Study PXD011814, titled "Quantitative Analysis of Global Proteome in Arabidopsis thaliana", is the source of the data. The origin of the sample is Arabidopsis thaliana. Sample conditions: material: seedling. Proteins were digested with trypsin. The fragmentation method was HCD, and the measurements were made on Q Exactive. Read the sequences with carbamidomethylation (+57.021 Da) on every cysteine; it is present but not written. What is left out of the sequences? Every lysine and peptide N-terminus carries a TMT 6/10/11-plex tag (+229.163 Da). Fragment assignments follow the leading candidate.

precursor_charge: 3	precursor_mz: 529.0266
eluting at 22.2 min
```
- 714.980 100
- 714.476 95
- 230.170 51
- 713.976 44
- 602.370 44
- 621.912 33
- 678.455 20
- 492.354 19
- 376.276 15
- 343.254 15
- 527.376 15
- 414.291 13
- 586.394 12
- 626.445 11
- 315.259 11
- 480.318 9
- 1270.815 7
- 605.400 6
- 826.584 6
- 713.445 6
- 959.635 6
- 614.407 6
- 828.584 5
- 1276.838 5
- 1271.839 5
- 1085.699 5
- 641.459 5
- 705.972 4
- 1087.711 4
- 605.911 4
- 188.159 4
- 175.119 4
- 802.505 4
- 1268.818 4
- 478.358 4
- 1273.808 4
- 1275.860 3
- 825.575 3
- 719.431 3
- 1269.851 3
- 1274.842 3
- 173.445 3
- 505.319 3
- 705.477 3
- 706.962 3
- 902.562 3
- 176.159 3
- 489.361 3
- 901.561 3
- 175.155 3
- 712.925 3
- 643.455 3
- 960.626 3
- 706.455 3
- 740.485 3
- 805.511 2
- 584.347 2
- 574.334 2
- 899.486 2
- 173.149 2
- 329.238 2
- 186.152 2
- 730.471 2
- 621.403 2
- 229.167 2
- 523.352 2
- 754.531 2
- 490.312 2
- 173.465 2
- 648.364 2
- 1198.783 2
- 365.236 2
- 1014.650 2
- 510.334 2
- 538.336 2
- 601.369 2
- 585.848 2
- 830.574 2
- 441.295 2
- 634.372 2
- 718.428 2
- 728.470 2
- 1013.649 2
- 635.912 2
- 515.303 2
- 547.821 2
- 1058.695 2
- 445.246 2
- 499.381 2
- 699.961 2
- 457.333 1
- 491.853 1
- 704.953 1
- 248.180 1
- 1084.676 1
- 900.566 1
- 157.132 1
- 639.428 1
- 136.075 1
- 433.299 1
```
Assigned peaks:
376.276: y1 +K
505.319: y2 +E
602.370: y3 +P
959.635: y4 +K
480.318: y4^2+
1058.695: y5 +V
586.394: y6^2+ +L
621.912: y7^2+ +A
343.254: b1 +I
414.291: b2 +A
527.376: b3 +L
626.445: b4 +V
492.354: b5^2+ +K
605.400: b7^2+ +PE
315.259: a1
499.381: a3
523.352: p-NH3^3+
641.459: internal ALVK
230.170: whole tag
Rank 1: IALVKPEK [99%]
Monoisotopic mass: 1584.0583 Da; Share of listed intensity explained: 37%; Bond coverage: 7 of 7; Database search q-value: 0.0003; Neutral mass: 1584.058 Da